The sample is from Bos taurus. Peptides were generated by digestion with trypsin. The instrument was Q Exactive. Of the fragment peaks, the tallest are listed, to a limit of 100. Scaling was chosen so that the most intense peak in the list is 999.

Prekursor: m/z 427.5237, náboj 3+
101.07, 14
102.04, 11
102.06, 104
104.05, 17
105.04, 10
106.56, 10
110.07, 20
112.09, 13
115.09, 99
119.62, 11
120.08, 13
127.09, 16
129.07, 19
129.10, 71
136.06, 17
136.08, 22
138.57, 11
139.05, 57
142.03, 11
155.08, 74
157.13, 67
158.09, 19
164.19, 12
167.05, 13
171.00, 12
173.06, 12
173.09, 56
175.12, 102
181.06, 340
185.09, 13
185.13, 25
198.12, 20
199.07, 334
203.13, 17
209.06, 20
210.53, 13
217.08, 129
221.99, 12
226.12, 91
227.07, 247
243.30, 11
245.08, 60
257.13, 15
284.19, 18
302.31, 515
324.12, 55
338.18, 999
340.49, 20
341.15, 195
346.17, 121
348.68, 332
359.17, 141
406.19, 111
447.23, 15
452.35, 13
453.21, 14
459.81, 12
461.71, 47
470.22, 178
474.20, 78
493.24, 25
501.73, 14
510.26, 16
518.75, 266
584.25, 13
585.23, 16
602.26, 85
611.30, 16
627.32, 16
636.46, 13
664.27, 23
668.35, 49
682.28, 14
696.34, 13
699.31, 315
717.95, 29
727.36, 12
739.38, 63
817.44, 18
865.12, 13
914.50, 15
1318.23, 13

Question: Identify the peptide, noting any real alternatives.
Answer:
#1 EDPQDSRDYR [0.99]

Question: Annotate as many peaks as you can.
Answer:
101.07 → Imm-Q
102.06 → a1
112.09 → Imm-R-17
136.08 → Imm-Y
158.09 → y1-17
175.12 → y1
198.12 → int(PQ-28)
217.08 → a2
226.12 → int(PQ)
227.07 → b2-18
245.08 → b2
324.12 → b3-18
338.18 → y2
341.15 → int(DPQ)
346.17 → y8^3
348.68 → y5^2
359.17 → int(DSR)
406.19 → y6^2
453.21 → y3
461.71 → y7-17^2
470.22 → y7^2
474.20 → int(DSRD)
518.75 → y8^2
696.34 → y5
699.31 → int(PQDSRD)